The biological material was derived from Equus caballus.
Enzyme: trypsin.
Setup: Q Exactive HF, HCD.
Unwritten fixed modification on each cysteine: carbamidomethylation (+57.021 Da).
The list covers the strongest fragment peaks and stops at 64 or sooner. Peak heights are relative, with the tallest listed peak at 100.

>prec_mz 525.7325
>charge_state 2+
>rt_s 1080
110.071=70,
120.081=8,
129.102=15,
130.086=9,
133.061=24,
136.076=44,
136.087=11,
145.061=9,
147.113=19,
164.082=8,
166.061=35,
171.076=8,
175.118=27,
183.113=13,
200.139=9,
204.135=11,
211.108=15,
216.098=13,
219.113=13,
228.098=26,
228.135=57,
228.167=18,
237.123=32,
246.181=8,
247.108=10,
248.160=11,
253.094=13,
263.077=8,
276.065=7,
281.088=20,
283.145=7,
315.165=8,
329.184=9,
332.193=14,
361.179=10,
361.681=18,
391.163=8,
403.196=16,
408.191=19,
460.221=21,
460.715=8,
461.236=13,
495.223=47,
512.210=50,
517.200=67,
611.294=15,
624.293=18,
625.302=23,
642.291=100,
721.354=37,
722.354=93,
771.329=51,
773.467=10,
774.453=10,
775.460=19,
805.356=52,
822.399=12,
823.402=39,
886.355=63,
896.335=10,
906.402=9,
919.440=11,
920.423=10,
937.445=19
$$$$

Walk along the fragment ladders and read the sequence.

With m/z 525.7325 and charge 2+, the precursor has a neutral mass of 1049.450 Da.

From a start of water plus a proton (19.018), the y ions read from the C-terminal end:
y1 147.113: +128.095 = K
y2 248.160: +101.047 = T
y3 408.191: +160.031 = C(+57.02)
y4 495.223: +87.032 = S
y5 642.291: +147.068 = F
y6 805.356: +163.065 = Y
y7 906.402: +101.046 = T
Whole peptide (MH+) minus the last y ion: 144.06 = a gap that fits G + S (order open)

From these steps alone: [144.06 Da]TYFSCTK.

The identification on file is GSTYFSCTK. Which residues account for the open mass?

144.06 Da is GS, whose residues add up to 144.053.
Peptide mass: 1049.449 Da (calculated).

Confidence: 0.99
Explained peaks:
ion	m/z
Imm-F	120.081
y1-H2O	129.102
y1-NH3	130.086
Imm-Y	136.076
b2	145.061
y1	147.113
b3-H2O	228.098
y2	248.160
b4-H2O	391.163
y3	408.191
y4	495.223
y5	642.291
y6	805.356
y7	906.402